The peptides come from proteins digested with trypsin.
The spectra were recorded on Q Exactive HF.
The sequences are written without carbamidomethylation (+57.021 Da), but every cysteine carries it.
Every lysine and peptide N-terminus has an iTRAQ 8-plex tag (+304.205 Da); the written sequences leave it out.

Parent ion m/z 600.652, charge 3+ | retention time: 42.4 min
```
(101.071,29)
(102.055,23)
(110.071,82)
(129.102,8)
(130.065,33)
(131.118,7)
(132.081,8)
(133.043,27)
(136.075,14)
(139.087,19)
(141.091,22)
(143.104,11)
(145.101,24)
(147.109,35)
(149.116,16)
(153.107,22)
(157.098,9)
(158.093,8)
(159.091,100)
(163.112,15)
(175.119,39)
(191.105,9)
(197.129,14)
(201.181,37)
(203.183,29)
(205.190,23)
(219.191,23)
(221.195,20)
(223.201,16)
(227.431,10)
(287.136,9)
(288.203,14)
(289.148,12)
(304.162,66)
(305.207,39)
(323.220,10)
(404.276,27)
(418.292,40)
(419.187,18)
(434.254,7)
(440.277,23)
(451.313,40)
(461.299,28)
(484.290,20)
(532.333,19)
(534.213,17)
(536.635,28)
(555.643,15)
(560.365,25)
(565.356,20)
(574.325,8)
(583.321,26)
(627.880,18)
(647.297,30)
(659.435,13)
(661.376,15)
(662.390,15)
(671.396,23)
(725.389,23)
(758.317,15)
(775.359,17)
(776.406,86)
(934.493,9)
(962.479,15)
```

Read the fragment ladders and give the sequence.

Converting the precursor at m/z 600.652 (3+) to neutral mass gives 1798.934 Da.

From the C-terminus, the y series, with water plus one proton (19.018) as its origin:
y1 451.313: +432.295 = K(+304.21)
y2 565.356: +114.043 = N
y3 725.389: +160.033 = C(+57.02)
Spacing between the final y ion and MH+: 1074.55 = a gap, not read here

b series read N-terminus first; origin at a proton (1.007):
b1 418.292: +417.285 = L/I with the terminal +304.21
b2 532.333: +114.041 = N
b3 661.376: +129.043 = E
b4 776.406: +115.030 = D
b5 962.479: +186.073 = W

From b 962.479, y 725.389 and the neutral mass: 113.08 = L/I

Peptide matched to the spectrum: INEDWLCNK, computed mass 1798.950 Da. The steps do not tell L from I, so the letters chosen there are not shown by the ladders.

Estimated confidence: almost certain
Assignments: y1 451.313, y2 565.356, y3 725.389, b1 418.292, b2 532.333, b3 661.376, b4 776.406, b5 962.479, Imm-E 102.055, Imm-C(cam) 133.043, Imm-W 159.091